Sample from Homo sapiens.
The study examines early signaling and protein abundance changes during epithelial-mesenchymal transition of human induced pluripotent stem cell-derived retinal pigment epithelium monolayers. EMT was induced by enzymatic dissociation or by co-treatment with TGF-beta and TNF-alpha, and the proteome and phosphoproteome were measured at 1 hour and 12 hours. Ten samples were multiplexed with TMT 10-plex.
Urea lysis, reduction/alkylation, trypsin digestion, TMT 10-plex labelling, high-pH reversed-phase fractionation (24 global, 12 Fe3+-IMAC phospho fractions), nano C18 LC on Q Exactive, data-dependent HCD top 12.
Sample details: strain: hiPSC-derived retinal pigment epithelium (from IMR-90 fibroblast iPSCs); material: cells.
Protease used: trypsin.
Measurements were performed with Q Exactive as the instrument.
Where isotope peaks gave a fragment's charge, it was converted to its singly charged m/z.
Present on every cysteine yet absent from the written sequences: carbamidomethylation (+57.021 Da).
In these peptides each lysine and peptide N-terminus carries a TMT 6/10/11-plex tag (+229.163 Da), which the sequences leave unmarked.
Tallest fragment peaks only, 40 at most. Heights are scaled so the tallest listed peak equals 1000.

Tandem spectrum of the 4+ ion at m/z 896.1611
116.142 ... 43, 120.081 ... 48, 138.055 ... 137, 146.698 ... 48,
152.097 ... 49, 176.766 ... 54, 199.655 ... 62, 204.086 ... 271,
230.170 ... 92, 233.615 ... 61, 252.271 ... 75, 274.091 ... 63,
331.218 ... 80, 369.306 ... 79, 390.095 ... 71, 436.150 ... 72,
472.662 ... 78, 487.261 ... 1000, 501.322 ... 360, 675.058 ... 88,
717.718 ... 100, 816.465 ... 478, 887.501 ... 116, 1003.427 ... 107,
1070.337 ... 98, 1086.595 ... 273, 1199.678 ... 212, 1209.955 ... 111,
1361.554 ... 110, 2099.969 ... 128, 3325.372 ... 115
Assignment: TVAISDAAQLPHDYCTT[Phospho]PGGTLFSTT[Phospho]PGGTR - very low, 30%; alternatively TVAISDAAQLPHDYCTT[Phospho]PGGTLFS[Phospho]TTPGGTR - very low, 10%; alternatively TVAISDAAQLPHDYCTT[Phospho]PGGTLFST[Phospho]TPGGTR - very low, 5%; alternatively TVAISDAAQLPHDYCT[Phospho]TPGGTLFSTT[Phospho]PGGTR - very low, 5%
Neutral mass: 3580.615 Da
Fragment matches for the leading candidate: y5 (487.261) | b6 (816.465) | b3 (501.322) | b9 (1086.595) | b10 (1199.678) | b7 (887.501) | y9 (1003.427) | whole tag (230.170) | b1 (331.218) | imm F (120.081)